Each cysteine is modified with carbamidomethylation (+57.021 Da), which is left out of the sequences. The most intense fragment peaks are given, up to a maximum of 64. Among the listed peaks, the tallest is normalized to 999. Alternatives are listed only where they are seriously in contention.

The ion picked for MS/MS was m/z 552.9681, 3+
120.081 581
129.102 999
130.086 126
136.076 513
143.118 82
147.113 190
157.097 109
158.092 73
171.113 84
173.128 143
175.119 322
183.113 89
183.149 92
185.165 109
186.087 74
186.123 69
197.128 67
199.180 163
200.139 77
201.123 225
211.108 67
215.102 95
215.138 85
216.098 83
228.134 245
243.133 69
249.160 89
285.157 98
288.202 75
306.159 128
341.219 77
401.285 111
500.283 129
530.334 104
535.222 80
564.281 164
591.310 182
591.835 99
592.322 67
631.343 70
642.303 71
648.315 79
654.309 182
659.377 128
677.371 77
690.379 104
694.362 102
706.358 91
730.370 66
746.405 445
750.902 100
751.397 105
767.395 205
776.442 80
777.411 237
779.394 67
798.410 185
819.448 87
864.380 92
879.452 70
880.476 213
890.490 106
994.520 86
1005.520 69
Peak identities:
| m/z | ion |
|---|---|
| 175.119 | y1 |
| 288.202 | y2 |
| 401.285 | y3 |
| 530.334 | y4 |
| 659.377 | y5 |
| 746.405 | y6 |
| 694.362 | y12++ |
| 750.902 | y13++ |
| 157.097 | b2 |
| 798.410 | b8 |
| 564.281 | b11++ |
| 158.092 | y1-NH3 |
| 129.102 | a2 |
| 751.397 | y13++ isotope |
Best candidate: GVLGKDNNLSEELIR
Confidence: near certain
Molecular formula: C70H121N21O25; Monoisotopic mass: 1655.8842 Da; Neutral mass: 1655.882 Da

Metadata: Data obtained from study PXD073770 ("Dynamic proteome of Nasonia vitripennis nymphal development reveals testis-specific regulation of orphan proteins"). Sample source (organism): Nasonia vitripennis. Proteins were subjected to digestion with trypsin. Instrument | Q Exactive HF.